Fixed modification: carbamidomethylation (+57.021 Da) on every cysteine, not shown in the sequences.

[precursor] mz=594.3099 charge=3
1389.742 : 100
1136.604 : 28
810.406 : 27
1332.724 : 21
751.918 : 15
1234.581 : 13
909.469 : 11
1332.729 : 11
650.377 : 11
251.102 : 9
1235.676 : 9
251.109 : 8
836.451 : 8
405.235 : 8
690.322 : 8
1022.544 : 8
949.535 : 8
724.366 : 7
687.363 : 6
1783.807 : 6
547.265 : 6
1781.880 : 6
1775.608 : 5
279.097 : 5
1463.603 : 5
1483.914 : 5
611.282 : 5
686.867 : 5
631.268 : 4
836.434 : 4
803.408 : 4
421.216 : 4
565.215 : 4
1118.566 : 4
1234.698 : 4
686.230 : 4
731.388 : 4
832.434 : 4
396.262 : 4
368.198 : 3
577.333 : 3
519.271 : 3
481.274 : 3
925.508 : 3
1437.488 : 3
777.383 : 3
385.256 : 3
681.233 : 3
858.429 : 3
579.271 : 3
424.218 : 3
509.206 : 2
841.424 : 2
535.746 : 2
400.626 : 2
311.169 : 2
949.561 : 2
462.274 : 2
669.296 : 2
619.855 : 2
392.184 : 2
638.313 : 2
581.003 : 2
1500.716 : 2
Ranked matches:
1) DYIGPVNLVCHQIPR, 99%
PTMs: only the fixed ones
Chemical formula: C79H125N23O22S
Calculated mass: 1779.9090 Da
Error: -0.6 ppm
Intensity explained: 57%
Bonds covered: 10 of 14
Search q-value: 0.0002
Explained peaks:
* 251.102 = a2+
* 279.097 = b2+
* 311.169 = internal PVN
* 385.256 = y3+
* 392.184 = b3+
* 650.377 = y5+
* 686.867 = y12-NH3++
* 687.363 = y12-NH3++ M+1
* 690.322 = b12-NH3++
* 751.918 = y13++
* 810.406 = y6+
* 909.469 = y7+
* 1022.544 = y8+
* 1136.604 = y9+
* 1235.676 = y10+
* 1332.724 = y11+
* 1389.742 = y12+

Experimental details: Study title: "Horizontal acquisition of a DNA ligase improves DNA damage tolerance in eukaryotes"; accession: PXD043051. The sample analysed here came from Adineta vaga. Conditions of this sample: material: whole animal soluble protein extract. The proteins were cleaved with trypsin. Tandem mass spectra were obtained on timsTOF Pro.